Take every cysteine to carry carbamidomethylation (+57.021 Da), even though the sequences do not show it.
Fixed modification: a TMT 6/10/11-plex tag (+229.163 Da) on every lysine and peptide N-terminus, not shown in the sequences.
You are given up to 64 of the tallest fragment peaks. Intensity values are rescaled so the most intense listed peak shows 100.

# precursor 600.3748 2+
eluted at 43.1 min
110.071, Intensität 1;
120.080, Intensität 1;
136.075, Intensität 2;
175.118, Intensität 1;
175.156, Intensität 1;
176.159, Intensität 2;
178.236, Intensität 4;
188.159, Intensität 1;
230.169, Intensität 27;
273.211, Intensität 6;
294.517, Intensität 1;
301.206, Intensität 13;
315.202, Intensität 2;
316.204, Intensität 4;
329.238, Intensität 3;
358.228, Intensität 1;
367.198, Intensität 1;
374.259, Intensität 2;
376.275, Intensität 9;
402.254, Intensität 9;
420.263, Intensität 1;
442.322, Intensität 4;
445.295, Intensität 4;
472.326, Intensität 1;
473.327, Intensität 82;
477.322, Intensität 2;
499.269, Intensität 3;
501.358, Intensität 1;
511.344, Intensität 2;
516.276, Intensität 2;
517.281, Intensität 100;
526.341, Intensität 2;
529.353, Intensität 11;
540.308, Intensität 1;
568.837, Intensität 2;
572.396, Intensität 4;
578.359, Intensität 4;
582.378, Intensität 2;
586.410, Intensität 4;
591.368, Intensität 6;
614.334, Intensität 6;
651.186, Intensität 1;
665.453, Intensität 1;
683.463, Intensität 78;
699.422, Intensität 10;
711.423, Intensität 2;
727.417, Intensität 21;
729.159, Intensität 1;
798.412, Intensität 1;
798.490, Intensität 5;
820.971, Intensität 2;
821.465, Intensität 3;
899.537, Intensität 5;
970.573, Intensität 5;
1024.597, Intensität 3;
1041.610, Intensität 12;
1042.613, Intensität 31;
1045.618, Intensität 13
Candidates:
1) ATDPLPK | 0.99
PTMs: only the fixed ones
Chemical formula: C49[13C]8H96N10[15N]2O15
From protein: Glycine amidinotransferase (GATM, A0ABI8A4C5)
Observed mass: 1198.735 Da
Matched peaks: 230.169 -> tag ion, 273.211 -> a1, 301.206 -> b1, 374.259 -> a2, 376.275 -> y1, 402.254 -> b2, 473.327 -> y2, 499.269 -> b3-H2O, 517.281 -> b3, 586.410 -> y3, 591.368 -> parent-H2O(2+), 614.334 -> b4, 665.453 -> y4-H2O, 683.463 -> y4, 699.422 -> a5, 727.417 -> b5, 798.490 -> y5, 899.537 -> y6

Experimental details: This one is from Felis catus. Sample details: material: kidney cortex. Proteins were subjected to digestion with trypsin. Which instrument? Orbitrap Fusion Lumos.